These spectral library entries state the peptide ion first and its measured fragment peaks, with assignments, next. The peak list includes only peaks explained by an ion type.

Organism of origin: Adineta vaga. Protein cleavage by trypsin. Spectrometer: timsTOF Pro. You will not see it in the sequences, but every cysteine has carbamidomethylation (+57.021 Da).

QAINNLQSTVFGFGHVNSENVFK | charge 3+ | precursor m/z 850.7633
294.183|37 = y2
470.237|13 = NNLQ internal
524.244|31 = b5-NH3
636.343|21 = y5
637.330|29 = b6-NH3
654.358|12 = b6
667.834|30 = y12++
741.363|15 = y13++
741.870|17 = y13++ isotope
841.413|14 = y15++
844.758|48 = prec-H2O+++
845.092|100 = prec-NH3+++
852.428|22 = b8-NH3
884.947|15 = y16++
936.473|19 = y8
940.454|23 = y17-NH3++
948.966|40 = y17++
1005.512|13 = y18++
1054.009|13 = y19-NH3++
1062.529|37 = y19++
1119.541|12 = y20++
1120.047|36 = b21-H2O++
1120.553|55 = b21-NH3++
1167.586|12 = y21-NH3++
1176.098|25 = y21++
P(correct): 99%